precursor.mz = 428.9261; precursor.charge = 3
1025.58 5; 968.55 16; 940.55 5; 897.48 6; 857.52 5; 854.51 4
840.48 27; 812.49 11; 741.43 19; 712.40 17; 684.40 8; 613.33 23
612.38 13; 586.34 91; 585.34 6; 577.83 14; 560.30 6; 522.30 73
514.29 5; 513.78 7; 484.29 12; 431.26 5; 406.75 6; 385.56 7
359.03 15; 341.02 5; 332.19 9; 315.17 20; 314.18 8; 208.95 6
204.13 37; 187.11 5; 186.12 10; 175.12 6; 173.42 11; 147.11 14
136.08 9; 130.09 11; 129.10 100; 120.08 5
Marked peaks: y1-H2O (129.10); y1-NH3 (130.09); y1 (147.11); y2-H2O (186.12); y2-NH3 (187.11); y2 (204.13); y3-H2O (314.18); y3-NH3 (315.17); y3 (332.19); y4 (431.26); int(LRVD) (484.29); y9-NH3^2+ (513.78); y9^2+ (522.30); y5 (560.30); y10-NH3^2+ (577.83); y10^2+ (586.34); b7 (854.51); y9-H2O (1025.58)
Peptide: IKLRVDEVQGK (confident, 99%)
Modified residues: none
Molecular formula: C56H101N17O17
Matched intensity: 65%
Cleavages seen: 7 of 10
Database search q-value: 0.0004
Source protein: Small ribosomal subunit protein eS1A (RPS1A, P33442)
Organism: Saccharomyces cerevisiae
Order not fixed by the main ion series: L3-D6

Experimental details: The sample was taken from Saccharomyces cerevisiae. The sample: strain: BY4741; material: cell lysate; genotype: Asc1-3xFLAG tagged; treatment: heat shock 42°C; time: 1 h; medium: YPD; extract: anti-FLAG immunoprecipitation. Protein cleavage by trypsin. The spectra were recorded on Orbitrap Fusion.